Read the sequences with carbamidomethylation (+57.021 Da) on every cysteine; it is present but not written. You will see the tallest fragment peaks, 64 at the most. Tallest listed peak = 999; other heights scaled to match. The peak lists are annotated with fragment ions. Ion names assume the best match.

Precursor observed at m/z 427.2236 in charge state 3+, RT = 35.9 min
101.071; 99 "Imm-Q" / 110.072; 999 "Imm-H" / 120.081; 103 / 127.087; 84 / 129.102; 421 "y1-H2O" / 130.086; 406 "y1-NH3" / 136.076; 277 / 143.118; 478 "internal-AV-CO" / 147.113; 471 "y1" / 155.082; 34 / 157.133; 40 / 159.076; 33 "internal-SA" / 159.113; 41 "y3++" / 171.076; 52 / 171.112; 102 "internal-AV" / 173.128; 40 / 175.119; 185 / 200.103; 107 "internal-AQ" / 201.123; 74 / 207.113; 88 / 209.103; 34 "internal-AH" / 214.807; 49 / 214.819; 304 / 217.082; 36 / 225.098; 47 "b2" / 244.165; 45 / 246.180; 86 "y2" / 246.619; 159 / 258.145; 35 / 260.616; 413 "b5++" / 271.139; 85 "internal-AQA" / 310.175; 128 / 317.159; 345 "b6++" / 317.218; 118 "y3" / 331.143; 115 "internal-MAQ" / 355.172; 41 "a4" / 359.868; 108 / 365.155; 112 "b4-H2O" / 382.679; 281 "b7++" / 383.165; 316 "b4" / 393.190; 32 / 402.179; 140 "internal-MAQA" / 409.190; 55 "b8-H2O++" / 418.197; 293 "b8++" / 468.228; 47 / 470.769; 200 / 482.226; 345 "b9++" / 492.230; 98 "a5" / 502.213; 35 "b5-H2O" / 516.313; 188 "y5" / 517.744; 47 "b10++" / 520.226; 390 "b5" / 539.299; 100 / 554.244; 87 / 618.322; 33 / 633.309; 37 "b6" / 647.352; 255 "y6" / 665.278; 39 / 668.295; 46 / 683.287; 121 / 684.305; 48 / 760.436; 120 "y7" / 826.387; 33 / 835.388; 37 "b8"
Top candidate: HSSAHLMAQAVK
Match probability: 0.99
Mods: none; Elemental formula: C54H90N18O16S; Monoisotopic mass: 1278.6503 Da; Precursor mass error: -1.0 ppm; Explained intensity: 73%; Bond coverage: 9 of 11; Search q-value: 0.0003; Order not shown by the fragments: H1-S2, S3-A4

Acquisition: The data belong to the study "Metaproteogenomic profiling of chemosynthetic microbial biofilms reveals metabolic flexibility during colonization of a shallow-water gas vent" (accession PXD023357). Enzyme: trypsin.